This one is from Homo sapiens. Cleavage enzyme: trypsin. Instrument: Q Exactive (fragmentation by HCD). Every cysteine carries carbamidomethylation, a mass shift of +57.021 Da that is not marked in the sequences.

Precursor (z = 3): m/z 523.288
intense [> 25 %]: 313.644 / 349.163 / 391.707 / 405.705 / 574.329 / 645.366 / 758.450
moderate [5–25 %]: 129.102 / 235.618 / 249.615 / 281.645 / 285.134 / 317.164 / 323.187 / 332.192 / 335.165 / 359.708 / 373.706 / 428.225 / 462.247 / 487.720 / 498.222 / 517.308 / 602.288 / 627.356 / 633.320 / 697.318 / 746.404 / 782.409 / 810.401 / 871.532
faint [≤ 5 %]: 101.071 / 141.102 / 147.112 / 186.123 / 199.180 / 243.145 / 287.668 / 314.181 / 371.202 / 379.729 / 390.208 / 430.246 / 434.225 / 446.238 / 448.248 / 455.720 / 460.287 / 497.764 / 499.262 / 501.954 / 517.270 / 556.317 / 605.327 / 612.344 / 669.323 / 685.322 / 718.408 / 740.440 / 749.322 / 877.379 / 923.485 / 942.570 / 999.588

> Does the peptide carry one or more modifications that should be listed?
Yes, the peptide carries oxidation on M2.

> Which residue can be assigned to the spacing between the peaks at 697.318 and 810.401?
Peak-to-peak difference 113.083; matches leucine or isoleucine (L/I), residue mass 113.084.

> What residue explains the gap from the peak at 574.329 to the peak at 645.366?
The spacing of 71.037 matches alanine (A), whose residue mass is 71.037.

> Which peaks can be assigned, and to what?
147.112 y1; 332.192 y4; 460.287 y5; 517.308 y6; 574.329 y7; 287.668 y7^2+; 645.366 y8; 323.187 y8^2+; 758.450 y9; 379.729 y9^2+; 871.532 y10; 942.570 y11; 999.588 y12; 498.222 b4; 249.615 b4^2+; 285.134 b5^2+; 313.644 b6^2+; 697.318 b7; 349.163 b7^2+; 810.401 b8; 405.705 b8^2+; 923.485 b9; 462.247 b9^2+; 497.764 b10^2+; 129.102 y1-H2O; 314.181 y4-H2O; 434.225 b4-CH4SO; 633.320 b7-CH4SO; 746.404 b8-CH4SO; 517.270 b11-H2O^2+; 669.323 a7; 782.409 a8; 501.954 precursor-CH4SO^3+; 186.123 int. GK; 243.145 int. GGK

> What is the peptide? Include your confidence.
1) RM[Oxidation]GHAGAIIAGGKGGAK (near certain)

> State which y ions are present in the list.
y1, y4, y5, y6, y7, y8, y9, y10, y11 and y12.

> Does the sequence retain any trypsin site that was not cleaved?
Missed cleavages: 2; C-terminal to R1 and K13.